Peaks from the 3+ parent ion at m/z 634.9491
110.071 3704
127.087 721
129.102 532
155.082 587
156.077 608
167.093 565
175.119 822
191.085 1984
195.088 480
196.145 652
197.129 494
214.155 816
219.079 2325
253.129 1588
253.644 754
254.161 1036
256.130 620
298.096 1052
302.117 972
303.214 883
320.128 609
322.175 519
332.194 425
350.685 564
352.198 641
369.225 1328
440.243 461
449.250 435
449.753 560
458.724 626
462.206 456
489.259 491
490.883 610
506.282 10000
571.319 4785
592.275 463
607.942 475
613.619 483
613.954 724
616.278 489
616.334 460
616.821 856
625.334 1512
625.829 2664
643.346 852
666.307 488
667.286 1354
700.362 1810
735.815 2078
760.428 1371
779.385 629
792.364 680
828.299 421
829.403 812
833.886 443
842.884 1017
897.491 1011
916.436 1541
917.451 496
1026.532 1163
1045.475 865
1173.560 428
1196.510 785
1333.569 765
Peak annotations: {"y1": 156.077, "y2": 253.129, "y4": 506.282, "y4(2+)": 253.644, "y5": 643.346, "y5(2+)": 322.175, "y6": 700.362, "y6(2+)": 350.685, "y7": 829.403, "y8": 916.436, "y8(2+)": 458.724, "y9": 1045.475, "y11": 1333.569, "y11(2+)": 667.286, "y12(2+)": 735.815, "y13(2+)": 792.364, "y14(2+)": 842.884, "b2": 219.079, "b3": 320.128, "y4-17": 489.259, "y14-18(2+)": 833.886, "b2-64": 155.082, "b3-64": 256.130, "b3-18": 302.117, "b6-64": 666.307, "a2": 191.085, "p-64(3+)": 613.619, "int(GH-28)": 167.093, "int(GH)": 195.088, "int(PR)": 254.161, "int(HC(+57.02))": 298.096, "int(TLH)": 352.198, "imm H": 110.071, "p-64(3+) 13C": 613.954}
ID: M(+15.99)ATLHC(+57.02)QESEGHPRPH [99%]
PTMs: oxidation on M1 and carbamidomethylation on C6
Chemical formula: C77H119N27O26S2
Calculated mass: 1901.8261 Da
Matched intensity: 62%
Backbone bonds with an ion: 12 of 15
Protein: Junctional adhesion molecule C (JAM3, Q9BX67)
Observed mass: 1901.825 Da
Order not fixed by the main ion series: M1-A2, C6-Q7, P13-R14

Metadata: Sampled organism(s): Homo sapiens. Conditions of this sample: clinical group: histologically normal; time: adult; material: platelets; extract: SDS-PAGE gel protein fractionation; method: gel fractionation, LTQ Orbitrap Elite; fraction: 14. Ion dissociation was performed by HCD.